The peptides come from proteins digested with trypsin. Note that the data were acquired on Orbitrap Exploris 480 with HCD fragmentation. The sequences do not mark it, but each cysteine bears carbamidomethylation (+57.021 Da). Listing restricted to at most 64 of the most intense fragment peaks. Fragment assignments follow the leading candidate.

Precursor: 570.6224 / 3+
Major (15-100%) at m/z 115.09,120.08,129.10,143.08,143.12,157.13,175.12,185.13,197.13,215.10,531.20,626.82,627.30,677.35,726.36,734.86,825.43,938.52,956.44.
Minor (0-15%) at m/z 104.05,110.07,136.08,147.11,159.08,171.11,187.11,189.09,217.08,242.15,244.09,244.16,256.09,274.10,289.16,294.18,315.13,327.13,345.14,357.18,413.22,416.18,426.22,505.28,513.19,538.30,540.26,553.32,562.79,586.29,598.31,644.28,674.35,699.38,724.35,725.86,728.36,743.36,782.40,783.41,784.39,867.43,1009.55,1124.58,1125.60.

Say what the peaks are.
y1 +R: 175.12
y3 +GG: 289.16
y4 +H: 426.22
y5 +N: 540.26
y6 +S: 627.30
y7 +V: 726.36
y8 +V: 825.43
y8(2+): 413.22
y9 +I: 938.52
y10 +A: 1009.55
y10(2+): 505.28
y11 +D: 1124.58
y11(2+): 562.79
y12(2+) +A: 598.31
y13(2+) +G: 626.82
y14(2+) +T: 677.35
y15(2+) +D: 734.86
y16(2+) +V: 784.39
b2 +AA: 143.08
b3 +V: 242.15
b4 +D: 357.18
y15-H2O(2+): 725.86
a2: 115.09
internal AV-CO: 143.12
internal AI-CO: 157.13
internal TG: 159.08
internal AV: 171.11
internal AI: 185.13
internal VS: 187.11
internal DT-CO: 189.09
internal VD: 215.10
internal DT: 217.08
internal GAD: 244.09
internal DTG-H2O: 256.09
internal DTG: 274.10
internal GADA: 315.13
internal DTGA: 345.14
imm. H: 110.07

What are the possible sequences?
AAVDTGADAIVVSNHGGR [firm]

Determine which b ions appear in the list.
b2, b3 and b4.

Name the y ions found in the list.
y1, y3, y4, y5, y6, y7, y8, y9, y10, y11, y12, y13, y14, y15 and y16.